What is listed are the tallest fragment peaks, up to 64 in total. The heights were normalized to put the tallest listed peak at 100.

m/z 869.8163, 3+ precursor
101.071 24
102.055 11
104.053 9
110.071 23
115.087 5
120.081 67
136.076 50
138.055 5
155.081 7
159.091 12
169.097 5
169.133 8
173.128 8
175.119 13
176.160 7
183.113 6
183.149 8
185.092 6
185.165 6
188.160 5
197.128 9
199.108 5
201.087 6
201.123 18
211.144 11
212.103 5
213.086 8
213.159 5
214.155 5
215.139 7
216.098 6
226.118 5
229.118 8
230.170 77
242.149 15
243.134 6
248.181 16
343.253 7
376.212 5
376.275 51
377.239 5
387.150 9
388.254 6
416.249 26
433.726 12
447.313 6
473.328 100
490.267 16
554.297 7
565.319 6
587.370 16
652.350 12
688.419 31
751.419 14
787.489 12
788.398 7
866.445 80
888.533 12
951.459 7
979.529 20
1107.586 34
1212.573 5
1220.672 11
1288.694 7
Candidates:
#1 (+229.16)-FTSSVDIQIVGDDLTVTNPK(+229.16) (confidence 0.99)
Chemical formula: C110[13C]8H193N25[15N]2O38
Monoisotopic mass: 2606.4209 Da
Error: +2.4 ppm
Bond coverage: 15 of 19
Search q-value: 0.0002
Protein's organism: Oreochromis niloticus
Matched peaks:
101.07: immonium Q
120.08: immonium F
173.13: internal TV-CO
183.11: internal TV-H2O
185.17: internal IV-CO
197.13: internal LT-H2O
201.12: internal TV
212.10: internal NP
213.16: internal IV
214.16: internal IQ-CO
215.14: internal LT
216.10: internal TN
229.12: internal DI
230.17: intact tag
242.15: internal IQ
376.28: y1
377.24: b1
387.15: internal VGDD
473.33: y2
565.32: b3
587.37: y3
652.35: b4
688.42: y4
751.42: b5
787.49: y5
866.45: b6
888.53: y6
979.53: b7
1107.59: b8
1220.67: b9
1288.69: y10

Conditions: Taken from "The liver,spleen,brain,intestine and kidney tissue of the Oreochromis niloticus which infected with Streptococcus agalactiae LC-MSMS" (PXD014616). The sample was prepared from Oreochromis niloticus niloticus. The sample: fraction: 10. The digest was prepared with trypsin. Instrument: Q Exactive (fragmentation by HCD).